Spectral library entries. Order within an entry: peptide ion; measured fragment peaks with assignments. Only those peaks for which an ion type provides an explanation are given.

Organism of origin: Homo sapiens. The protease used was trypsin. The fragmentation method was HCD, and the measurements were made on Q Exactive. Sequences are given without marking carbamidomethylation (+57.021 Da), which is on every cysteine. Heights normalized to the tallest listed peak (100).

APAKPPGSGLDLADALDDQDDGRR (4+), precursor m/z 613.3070
169.097 = 46 (b2)
171.112 = 20 (internal GL)
175.119 = 98 (y1)
185.128 = 13 (internal LA)
187.071 = 19 (internal AD)
194.624 = 20 (y3++)
200.140 = 15 (internal AK)
201.123 = 51 (internal LD-CO)
229.118 = 24 (internal LD)
240.134 = 12 (b3)
252.136 = 32 (y4++)
258.109 = 20 (internal ADA)
297.192 = 19 (internal PAK)
300.155 = 19 (internal DLA)
364.676 = 13 (y6-H2O++)
365.170 = 19 (y6-NH3++)
373.680 = 59 (y6++)
388.242 = 46 (y3)
415.183 = 16 (internal DLAD)
431.194 = 67 (y7++)
485.256 = 14 (y4-H2O)
488.704 = 13 (y8++)
503.266 = 15 (y4)
509.271 = 14 (internal PPGSGL)
545.248 = 22 (y9++)
580.769 = 100 (y10++)
638.284 = 57 (y11++)
673.801 = 73 (y12++)
694.998 = 19 (y20+++)
730.343 = 41 (y13++)
763.414 = 33 (b9)
787.856 = 37 (y14++)
844.365 = 17 (y7-NH3)
959.380 = 21 (y8-NH3)
991.520 = 22 (b11)
993.473 = 13 (y19++)
Est. probability: 99%

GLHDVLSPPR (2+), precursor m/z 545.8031
86.097 = 59 (Imm-L/I)
88.040 = 4 (Imm-D)
110.072 = 100 (Imm-H)
112.087 = 5 (Imm-R-NH3)
143.118 = 17 (a2)
157.097 = 3 (internal SP-CO)
158.092 = 10 (y1-NH3)
171.113 = 7 (b2)
173.128 = 7 (internal LS-CO)
175.119 = 21 (y1)
185.091 = 6 (internal SP)
201.123 = 5 (internal LS)
251.150 = 5 (internal LH)
253.093 = 30 (internal HD)
255.145 = 7 (y2-NH3)
272.172 = 6 (y2)
290.161 = 20 (b3-H2O)
308.171 = 12 (b3)
352.160 = 5 (internal HDV)
352.198 = 20 (y3-NH3)
369.223 = 17 (y3)
423.198 = 16 (b4)
451.744 = 3 (y8-H2O++)
456.255 = 19 (y4)
460.750 = 16 (y8++)
522.266 = 5 (b5)
569.341 = 25 (y5)
668.412 = 30 (y6)
783.437 = 41 (y7)
920.502 = 3 (y8)
Est. probability: 99%

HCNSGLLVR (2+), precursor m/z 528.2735
86.097 = 16 (Imm-L/I)
110.072 = 100 (Imm-H)
112.087 = 4 (Imm-R-NH3)
133.043 = 11 (Imm-C(cam))
158.092 = 4 (y1-NH3)
175.119 = 21 (y1)
270.102 = 5 (a2)
298.096 = 10 (b2)
557.380 = 3 (y5)
644.411 = 6 (y6)
669.282 = 2 (b6)
741.430 = 3 (y7-NH3)
758.453 = 13 (y7)
765.337 = 3 (b7-NH3)
918.483 = 17 (y8)
Est. probability: 99%